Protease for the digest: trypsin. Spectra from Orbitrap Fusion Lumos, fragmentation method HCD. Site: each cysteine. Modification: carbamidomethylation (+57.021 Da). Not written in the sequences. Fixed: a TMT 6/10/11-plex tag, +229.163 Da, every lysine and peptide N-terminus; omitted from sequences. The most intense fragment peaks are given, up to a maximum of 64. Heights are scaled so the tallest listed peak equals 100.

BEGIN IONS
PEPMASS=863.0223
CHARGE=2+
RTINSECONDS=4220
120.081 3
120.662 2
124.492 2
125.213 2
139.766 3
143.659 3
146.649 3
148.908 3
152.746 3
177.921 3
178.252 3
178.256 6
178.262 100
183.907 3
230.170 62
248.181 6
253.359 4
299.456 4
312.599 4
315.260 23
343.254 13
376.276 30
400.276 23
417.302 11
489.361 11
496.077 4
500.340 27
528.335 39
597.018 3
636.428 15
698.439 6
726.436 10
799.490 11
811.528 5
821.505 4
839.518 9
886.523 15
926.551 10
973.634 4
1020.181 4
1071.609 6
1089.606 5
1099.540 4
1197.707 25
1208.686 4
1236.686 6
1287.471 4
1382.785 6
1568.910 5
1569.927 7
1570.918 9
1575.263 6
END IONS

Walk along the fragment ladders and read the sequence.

The precursor sits at m/z 863.0223 with charge 2+, so the neutral mass is 1724.030 Da.

y series (read from the C-terminus; start 19.018, water plus a proton):
y1 376.276: +357.258 = K(+229.16)
y2 489.361: +113.085 = L/I
y3 636.428: +147.067 = F
y4 799.490: +163.062 = Y
y5 886.523: +87.033 = S
y ion 1197.707: +311.184 = an open gap
y ion 1382.785: +185.078 = tentatively A + N, or G + Q, order unknown
Step from the last y ion to MH+: 342.25 = L/I with the terminal +229.16

b ions read from the N-terminal end; the starting point is a proton (1.007):
b1 343.254: +342.247 = L/I with the terminal +229.16
b2 400.276: +57.022 = G
b3 528.335: +128.059 = Q
b5 726.436: +198.101 = tentatively P + T, order unknown
b6 839.518: +113.082 = L/I
b7 926.551: +87.033 = S
b8 1089.606: +163.055 = Y
b9 1236.686: +147.080 = F
MH+ minus water minus the last b ion: 470.34 = tentatively K(+229.16) + L/I, order unknown

Combined: LGQ(198.101 Da)LSYFLK. These steps give only the mass of each gap. Any L could be I.

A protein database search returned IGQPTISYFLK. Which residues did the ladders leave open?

198.101: PT, 198.100 by calculation
Peptide mass: 1724.028 Da (calculated).

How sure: 99%
What each peak is:
120.081  F immonium
230.170  cleaved tag
315.260  a1
343.254  b1
376.276  y1
400.276  b2
489.361  y2
500.340  a3
528.335  b3
636.428  y3
698.439  a5
726.436  b5
799.490  y4
811.528  a6
821.505  b6-H2O
839.518  b6
886.523  y5
926.551  b7
1071.609  b8-H2O
1089.606  b8
1197.707  y8
1208.686  a9
1236.686  b9
1382.785  y10